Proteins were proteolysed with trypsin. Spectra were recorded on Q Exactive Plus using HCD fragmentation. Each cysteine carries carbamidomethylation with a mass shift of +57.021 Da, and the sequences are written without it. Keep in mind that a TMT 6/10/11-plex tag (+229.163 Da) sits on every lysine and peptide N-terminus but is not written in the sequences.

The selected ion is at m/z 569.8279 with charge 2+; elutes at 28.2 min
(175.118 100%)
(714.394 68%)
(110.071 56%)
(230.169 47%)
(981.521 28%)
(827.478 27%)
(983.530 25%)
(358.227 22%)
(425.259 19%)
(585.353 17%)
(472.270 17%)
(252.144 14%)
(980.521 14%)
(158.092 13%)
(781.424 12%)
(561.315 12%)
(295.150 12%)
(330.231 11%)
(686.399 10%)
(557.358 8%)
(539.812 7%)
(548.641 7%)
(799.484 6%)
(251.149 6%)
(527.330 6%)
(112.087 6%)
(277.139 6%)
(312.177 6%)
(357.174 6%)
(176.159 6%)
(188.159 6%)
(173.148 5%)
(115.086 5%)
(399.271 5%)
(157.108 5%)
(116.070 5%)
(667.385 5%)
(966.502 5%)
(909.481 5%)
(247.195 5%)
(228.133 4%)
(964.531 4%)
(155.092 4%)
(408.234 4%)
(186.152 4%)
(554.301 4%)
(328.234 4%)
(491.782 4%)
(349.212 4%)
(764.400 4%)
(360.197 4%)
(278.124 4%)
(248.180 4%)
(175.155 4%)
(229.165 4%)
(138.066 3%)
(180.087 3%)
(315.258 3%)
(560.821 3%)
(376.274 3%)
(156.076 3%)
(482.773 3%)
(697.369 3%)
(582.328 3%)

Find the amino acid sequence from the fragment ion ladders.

In neutral form, the 2+ precursor at m/z 569.8279 has a mass of 1137.641 Da.

y ladder, read from the C-terminal end, beginning with water plus a proton (19.018):
y1 175.118: +156.100 = R
y2 312.177: +137.059 = H
y3 425.259: +113.082 = L/I
y4 554.301: +129.042 = E
y5 667.385: +113.084 = L/I
y6 781.424: +114.039 = N
End of the y ladder to MH+: 357.22 = Q with the terminal +229.16

b ladder (N-terminus first), start = proton (1.007):
b1 358.227: +357.220 = Q with the terminal +229.16
b2 472.270: +114.043 = N
b3 585.353: +113.083 = L/I
b4 714.394: +129.041 = E
b5 827.478: +113.084 = L/I
b6 964.531: +137.053 = H
Between the last b ion and the whole peptide (MH+ - H2O): 156.11 = R

The match is QNLEIHR (calculated mass 1137.646 Da). Note that the steps do not separate L from I.

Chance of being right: 99%
Ion assignments: 110.071 is immonium H, 112.087 is immonium R-NH3, 157.108 is y1-H2O, 158.092 is y1-NH3, 175.118 is y1, 228.133 is internal NL, 230.169 is tag ion, 251.149 is internal IH, 295.150 is y2-NH3, 312.177 is y2, 330.231 is a1, 357.174 is internal NLE, 358.227 is b1, 408.234 is y3-NH3, 425.259 is y3, 472.270 is b2, 482.773 is b6++, 554.301 is y4, 557.358 is a3, 560.821 is prec-H2O++, 561.315 is prec-NH3++, 585.353 is b3, 667.385 is y5, 686.399 is a4, 697.369 is b4-NH3, 714.394 is b4, 764.400 is y6-NH3, 781.424 is y6, 799.484 is a5, 827.478 is b5, 964.531 is b6